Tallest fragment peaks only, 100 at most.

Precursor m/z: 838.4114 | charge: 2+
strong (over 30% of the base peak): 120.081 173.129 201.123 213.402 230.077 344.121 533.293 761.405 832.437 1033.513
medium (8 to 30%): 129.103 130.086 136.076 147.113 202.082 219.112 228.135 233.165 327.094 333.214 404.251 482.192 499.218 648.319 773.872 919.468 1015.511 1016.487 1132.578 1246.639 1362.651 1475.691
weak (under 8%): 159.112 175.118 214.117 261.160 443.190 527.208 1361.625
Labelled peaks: 129.103 (y1-18); 130.086 (y1-17); 147.113 (y1); 173.129 (a2); 201.123 (b2); 202.082 (int(NS)); 214.117 (int(NV)); 228.135 (int(IN)); 230.077 (int(ND)); 333.214 (y3); 344.121 (int(NDN)); 404.251 (y4); 443.190 (int(NDNV)); 527.208 (b5-17); 533.293 (y5); 648.319 (y6); 761.405 (y7); 832.437 (y8); 919.468 (y9); 1015.511 (y10-18); 1016.487 (y10-17); 1033.513 (y10); 1132.578 (y11); 1246.639 (y12); 1475.691 (y14)
Peptide matches:
1. SINDNVNSALDEASVK (confidence 99%)
Mods: none | Chemical formula: C68H114N20O29 | Calculated mass: 1674.8061 Da | Error: +1.3 ppm | Share of listed intensity explained: 77% | Bonds covered: 12 of 15 | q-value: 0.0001 | Taxon: Dreissena polymorpha | Observed mass: 1674.808 Da | Residues the ladder does not order: S1-I2, N3-D4, S14-V15

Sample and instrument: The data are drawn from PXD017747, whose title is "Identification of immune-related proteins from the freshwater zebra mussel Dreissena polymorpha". The sample originates from Dreissena polymorpha. Digestion: trypsin. Note that the instrument was Q Exactive HF.